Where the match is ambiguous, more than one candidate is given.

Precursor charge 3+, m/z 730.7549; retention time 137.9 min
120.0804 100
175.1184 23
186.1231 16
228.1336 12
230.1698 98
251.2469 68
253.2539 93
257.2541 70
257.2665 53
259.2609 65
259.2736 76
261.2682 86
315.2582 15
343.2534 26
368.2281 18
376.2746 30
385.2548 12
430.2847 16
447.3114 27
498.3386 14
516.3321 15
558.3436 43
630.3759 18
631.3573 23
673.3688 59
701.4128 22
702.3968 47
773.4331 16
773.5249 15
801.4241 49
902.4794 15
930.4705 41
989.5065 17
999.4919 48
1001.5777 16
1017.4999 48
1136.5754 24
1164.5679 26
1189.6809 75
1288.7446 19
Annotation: 175.1184 y1 +R; 385.2548 y3 +PL; 498.3386 y4 +L; 1001.5777 y8; 1189.6809 b7; 1288.7446 b8 +V; 368.2281 y3-NH3; 773.4331 b10-H2O^2; 773.5249 a3; 120.0804 Imm-F; 230.1698 cleaved tag
Best match: [+229.1629]-DK[+229.1629]VVSSDVFQELPLR (prob. 0.90)
Monoisotopic mass: 2189.2462 Da
Precursor mass error: -1.5 ppm
Explained intensity: 26%
Measured neutral mass: 2189.243 Da
Order taken from the database: D1-D7, F9-E11, P13-L14

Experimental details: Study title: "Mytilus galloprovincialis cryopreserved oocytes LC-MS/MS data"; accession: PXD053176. The material is from Mytilus galloprovincialis. Recorded for this sample: material: oocytes; multiplexed conditions: seawater control, DMSO 1.5 M, ethylene glycol 1.5 M, each cryoprotectant with flash freezing or monitored slow freezing; fraction: 5. The digest was prepared with trypsin. Measurements were performed with LTQ Orbitrap Elite as the instrument.